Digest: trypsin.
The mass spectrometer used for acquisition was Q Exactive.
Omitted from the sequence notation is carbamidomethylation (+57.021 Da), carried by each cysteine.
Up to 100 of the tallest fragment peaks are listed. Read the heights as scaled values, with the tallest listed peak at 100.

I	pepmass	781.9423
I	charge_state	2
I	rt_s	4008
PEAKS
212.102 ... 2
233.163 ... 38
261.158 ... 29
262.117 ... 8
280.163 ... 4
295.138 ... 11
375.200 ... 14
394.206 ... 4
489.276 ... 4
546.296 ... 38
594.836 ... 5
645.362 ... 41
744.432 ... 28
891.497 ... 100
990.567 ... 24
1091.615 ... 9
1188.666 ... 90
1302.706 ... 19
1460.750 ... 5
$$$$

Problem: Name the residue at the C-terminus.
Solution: R = arginine.

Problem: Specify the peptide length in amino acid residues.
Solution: Peptide length = 15 residues.

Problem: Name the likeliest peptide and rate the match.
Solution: LFNPTVFVVGGGISR - very high, 99%

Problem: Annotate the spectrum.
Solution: y9 = 891.497, y12 = 1188.666, y7 = 645.362, y6 = 546.296, a2 = 233.163, b2 = 261.158, y8 = 744.432, y10 = 990.567, y13 = 1302.706, b3 = 375.200, y11 = 1091.615, int(FN) = 262.117, y12 2+ = 594.836, y5 = 489.276, int(NP) = 212.102

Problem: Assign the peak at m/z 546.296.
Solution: m/z 546.296, ion y6, the last 6 residues (GGGISR), charge 1+.

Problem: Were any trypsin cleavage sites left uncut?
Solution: Missed sites: 0.

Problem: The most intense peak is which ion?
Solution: At m/z 891.497 the ion is y9, which denotes the last 9 residues (FVVGGGISR), charge 1+.

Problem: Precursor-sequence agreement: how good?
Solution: The theoretical value, m/z 781.9381, yields a relative error of +5.4 ppm.